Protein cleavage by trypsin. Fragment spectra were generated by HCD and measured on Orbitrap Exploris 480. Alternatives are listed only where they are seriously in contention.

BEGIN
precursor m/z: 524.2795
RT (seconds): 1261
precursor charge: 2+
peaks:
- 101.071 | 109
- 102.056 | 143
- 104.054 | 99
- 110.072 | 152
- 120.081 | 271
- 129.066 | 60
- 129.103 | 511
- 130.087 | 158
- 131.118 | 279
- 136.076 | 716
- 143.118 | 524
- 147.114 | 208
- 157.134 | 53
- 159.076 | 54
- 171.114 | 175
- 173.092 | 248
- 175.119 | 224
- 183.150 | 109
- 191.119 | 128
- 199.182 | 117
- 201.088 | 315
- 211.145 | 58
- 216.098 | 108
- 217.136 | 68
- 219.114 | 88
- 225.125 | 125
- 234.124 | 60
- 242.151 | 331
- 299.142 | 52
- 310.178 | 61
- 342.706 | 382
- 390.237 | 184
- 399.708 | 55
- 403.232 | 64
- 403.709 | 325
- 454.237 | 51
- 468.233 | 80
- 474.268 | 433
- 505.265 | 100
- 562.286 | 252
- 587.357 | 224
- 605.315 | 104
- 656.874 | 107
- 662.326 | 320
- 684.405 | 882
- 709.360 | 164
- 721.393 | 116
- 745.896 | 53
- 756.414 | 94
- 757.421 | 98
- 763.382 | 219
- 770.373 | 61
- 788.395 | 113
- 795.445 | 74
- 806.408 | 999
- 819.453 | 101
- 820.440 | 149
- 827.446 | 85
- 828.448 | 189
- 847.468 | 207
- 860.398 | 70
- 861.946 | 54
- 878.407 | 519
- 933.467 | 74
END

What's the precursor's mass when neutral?
Computed: 1046.544 Da. Method: (m/z − 1.00728) × 2.

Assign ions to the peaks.
- immonium E, 102.056
- immonium Y, 136.076
- a(2), 173.092
- y(1), 175.119
- b(2), 201.088
- y(6)^2, 342.706
- y(3), 403.232
- y(4), 474.268
- y(5), 587.357
- y(6), 684.405
- y(7), 847.468

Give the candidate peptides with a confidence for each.
1. AEYPLAVER, confident

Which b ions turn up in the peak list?
b2.

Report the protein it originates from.
NADH-quinone oxidoreductase subunit F (SAMN02745219_01617, A0A1M6G3T9, Desulfofundulus thermosubterraneus), residues 261 to 269.